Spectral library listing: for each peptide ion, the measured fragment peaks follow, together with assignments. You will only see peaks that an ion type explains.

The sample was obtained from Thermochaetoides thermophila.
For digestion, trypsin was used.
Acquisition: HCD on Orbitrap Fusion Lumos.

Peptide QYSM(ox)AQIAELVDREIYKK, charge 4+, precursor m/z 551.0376
794.441 | 0.087 = y13-NH3++
738.925 | 0.512 = y12++
725.293 | 0.203 = b6
708.269 | 0.120 = b6-NH3
707.281 | 0.145 = b6-H2O
682.382 | 1.000 = y11++
646.864 | 0.460 = y10++
637.858 | 0.091 = y10-H2O++
597.234 | 0.181 = b5
582.342 | 0.272 = y9++
580.209 | 0.086 = b5-NH3
579.222 | 0.094 = b5-H2O
526.196 | 0.188 = b4
525.801 | 0.102 = y8++
509.171 | 0.098 = b4-NH3
508.186 | 0.141 = b4-H2O
438.271 | 0.067 = y3
292.166 | 0.064 = internal YK
275.207 | 0.099 = y2
213.159 | 0.082 = internal LV
201.087 | 0.087 = internal AE
185.165 | 0.153 = internal LV-CO
Assignment confidence: high, 99%

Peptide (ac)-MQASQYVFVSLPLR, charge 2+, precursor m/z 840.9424
1380.769 | 0.222 = y12 isotope
1379.770 | 0.200 = y12
1308.733 | 0.512 = y11
1291.715 | 0.123 = y11-NH3
1221.701 | 0.352 = y10
1093.639 | 0.603 = y9
930.577 | 0.654 = y8
831.508 | 0.780 = y7
751.307 | 0.473 = b6
684.440 | 0.361 = y6
588.242 | 0.208 = b5
585.372 | 0.683 = y5
570.235 | 0.106 = b5-H2O
498.339 | 0.332 = y4
460.185 | 0.214 = b4
442.175 | 0.240 = b4-H2O
385.255 | 0.660 = y3
373.154 | 0.761 = b3
368.228 | 0.198 = y3-NH3
302.117 | 1.000 = b2
274.122 | 0.089 = a2
200.102 | 0.093 = internal QA
Assignment confidence: high, 99%

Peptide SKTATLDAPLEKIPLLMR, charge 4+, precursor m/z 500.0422
1127.592 | 0.096 = b11
999.600 | 0.295 = y8
870.553 | 0.193 = y7
788.417 | 0.138 = b8
742.465 | 0.293 = y6
717.378 | 0.391 = b7
699.367 | 0.075 = b7-H2O
698.405 | 0.126 = y12++
629.380 | 1.000 = y5
605.373 | 0.771 = y10++
584.343 | 0.087 = b6-H2O
581.365 | 0.144 = internal PLEKI
532.326 | 0.177 = y4
489.266 | 0.165 = b5
471.256 | 0.185 = b5-H2O
468.281 | 0.194 = internal PLEK
419.243 | 0.338 = y3
404.252 | 0.330 = y10+++ isotope
403.917 | 0.307 = y10+++
371.230 | 0.091 = internal LEK
340.186 | 0.200 = internal PLE
330.163 | 0.065 = internal TLD
315.194 | 0.290 = y5++
306.159 | 0.140 = y2
258.144 | 0.081 = internal EK
240.134 | 0.202 = internal EK-H2O
229.118 | 0.087 = internal LD
216.134 | 0.130 = b2
211.144 | 0.215 = internal PL
201.123 | 0.154 = internal LD-CO
183.149 | 0.295 = internal PL-CO
Assignment confidence: high, 99%

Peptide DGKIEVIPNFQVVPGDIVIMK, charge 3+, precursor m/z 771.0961
1340.717 | 0.050 = b12
1241.653 | 0.103 = b11
1198.687 | 0.058 = y11
1113.593 | 0.078 = b10
1070.626 | 0.235 = y10
971.559 | 0.328 = y9
966.524 | 0.187 = b9
872.491 | 1.000 = y8
775.439 | 0.072 = y7
755.429 | 0.631 = b7
737.419 | 0.059 = b7-H2O
727.435 | 0.075 = a7
685.366 | 0.047 = internal PNFQVV
670.865 | 0.058 = b12++
642.345 | 0.270 = b6
603.389 | 0.054 = y5
595.345 | 0.150 = internal PGDIVI
586.298 | 0.113 = internal PNFQV
557.300 | 0.064 = b10++
543.278 | 0.063 = b5
490.306 | 0.071 = y4
487.230 | 0.274 = internal PNFQ
482.260 | 0.235 = internal PGDIV
436.749 | 0.245 = y8++
414.235 | 0.107 = b4
391.237 | 0.102 = y3
383.192 | 0.148 = internal PGDI
359.172 | 0.162 = internal PNF
301.150 | 0.049 = b3
278.153 | 0.067 = y2
276.134 | 0.084 = internal FQ
270.108 | 0.132 = internal PGD
243.134 | 0.046 = internal IE
212.103 | 0.223 = internal PN
Assignment confidence: high, 99%

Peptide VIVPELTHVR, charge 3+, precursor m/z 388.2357
851.478 | 0.166 = y7
754.423 | 0.720 = y6
625.379 | 0.750 = y5
512.295 | 0.336 = y4
426.240 | 0.757 = y7++
411.247 | 0.197 = y3
274.188 | 0.104 = y2
213.160 | 0.391 = b2
185.165 | 1.000 = a2
Assignment confidence: high, 99%

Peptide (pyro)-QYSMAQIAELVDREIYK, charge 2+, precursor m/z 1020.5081
1893.905 | 0.102 = b16
1730.840 | 0.249 = b15
1702.846 | 0.132 = a15
1617.757 | 0.214 = b14
1547.842 | 0.172 = y13
1476.804 | 0.241 = y12
1459.781 | 0.091 = y12-NH3
1348.745 | 0.506 = y11
1330.724 | 0.059 = y11-H2O
1235.663 | 1.000 = y10
1217.650 | 0.067 = y10-H2O
1164.625 | 0.335 = y9
1146.617 | 0.066 = y9-H2O
1035.583 | 0.294 = y8
1011.996 | 0.090 = prec-NH3++
1011.503 | 0.045 = prec-H2O++
922.499 | 0.193 = y7
883.461 | 0.059 = y15++
876.392 | 0.068 = b8
839.944 | 0.055 = y14++
823.430 | 0.151 = y6
805.354 | 0.240 = b7
774.424 | 0.104 = y13++
738.906 | 0.076 = y12++
708.403 | 0.270 = y5
692.270 | 0.203 = b6
674.877 | 0.043 = y11++
564.212 | 0.660 = b5
493.175 | 0.510 = b4
475.164 | 0.191 = b4-H2O
362.135 | 0.280 = b3
331.143 | 0.049 = internal MAQ
310.176 | 0.320 = y2
200.103 | 0.045 = internal AQ
Assignment confidence: high, 99%